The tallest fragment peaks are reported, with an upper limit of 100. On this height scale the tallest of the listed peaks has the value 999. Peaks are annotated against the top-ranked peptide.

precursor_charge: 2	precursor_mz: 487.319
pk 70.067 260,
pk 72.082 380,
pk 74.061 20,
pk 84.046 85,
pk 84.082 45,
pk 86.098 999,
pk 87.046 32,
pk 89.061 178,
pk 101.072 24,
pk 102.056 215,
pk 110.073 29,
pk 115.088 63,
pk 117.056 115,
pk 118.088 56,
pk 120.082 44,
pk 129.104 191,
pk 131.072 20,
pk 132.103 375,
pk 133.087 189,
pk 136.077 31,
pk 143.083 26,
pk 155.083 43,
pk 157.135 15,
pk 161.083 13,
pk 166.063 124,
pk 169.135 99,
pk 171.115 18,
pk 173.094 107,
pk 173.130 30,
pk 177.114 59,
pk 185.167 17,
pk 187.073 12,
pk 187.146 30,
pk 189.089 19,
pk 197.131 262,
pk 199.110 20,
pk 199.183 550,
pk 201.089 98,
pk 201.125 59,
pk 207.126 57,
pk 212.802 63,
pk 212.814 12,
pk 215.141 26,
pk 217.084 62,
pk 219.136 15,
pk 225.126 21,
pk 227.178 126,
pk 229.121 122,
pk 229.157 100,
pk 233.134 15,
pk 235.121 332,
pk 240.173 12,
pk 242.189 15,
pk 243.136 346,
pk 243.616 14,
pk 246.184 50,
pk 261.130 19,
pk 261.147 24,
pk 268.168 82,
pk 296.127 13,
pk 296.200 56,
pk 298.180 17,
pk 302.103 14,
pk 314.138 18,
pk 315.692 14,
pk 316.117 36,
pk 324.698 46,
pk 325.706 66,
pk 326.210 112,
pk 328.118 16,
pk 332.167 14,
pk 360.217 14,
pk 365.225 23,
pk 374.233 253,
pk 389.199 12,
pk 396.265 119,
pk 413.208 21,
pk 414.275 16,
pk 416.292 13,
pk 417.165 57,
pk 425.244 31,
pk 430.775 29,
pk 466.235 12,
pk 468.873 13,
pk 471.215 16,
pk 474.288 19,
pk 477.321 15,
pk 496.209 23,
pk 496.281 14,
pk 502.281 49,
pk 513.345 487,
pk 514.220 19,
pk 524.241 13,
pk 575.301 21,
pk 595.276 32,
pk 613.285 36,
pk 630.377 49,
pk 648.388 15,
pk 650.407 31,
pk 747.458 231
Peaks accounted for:
- 118.088: y1
- 246.184: y2
- 416.292: y4
- 513.345: y5
- 650.407: y6
- 325.706: y6²⁺
- 747.458: y7
- 374.233: y7²⁺
- 430.775: y8²⁺
- 227.178: b2
- 229.157: y2-NH3
- 199.183: a2
- 155.083: internal PG
- 171.115: internal GL
- 207.126: internal PH-CO
- 235.121: internal PH
- 242.189: internal LK
- 268.168: internal PGL
- 389.199: internal PHPG
- 396.265: internal PGLK
- 502.281: internal PHPGL
- 630.377: internal PHPGLK
- 70.067: imm. P
- 72.082: imm. V
- 84.082: imm. K-NH3
- 86.098: imm. L/I
- 110.073: imm. H
Rank 1: LLPHPGLKV
Chance of being right: 99%
Molecular formula: C47H80N12O10; Matched intensity: 52%; Bonds covered: 7 of 8

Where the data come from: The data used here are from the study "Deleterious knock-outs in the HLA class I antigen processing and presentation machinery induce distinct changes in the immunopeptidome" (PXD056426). The sample comes from Homo sapiens. Conditions of this sample: strain: HAP1; material: cultured cells; extract: HLA class I immunopeptides (W6/32 immunoprecipitation). Data were acquired on peptides that had not been treated with a protease. Fragmentation: HCD; instrument: Q Exactive HF.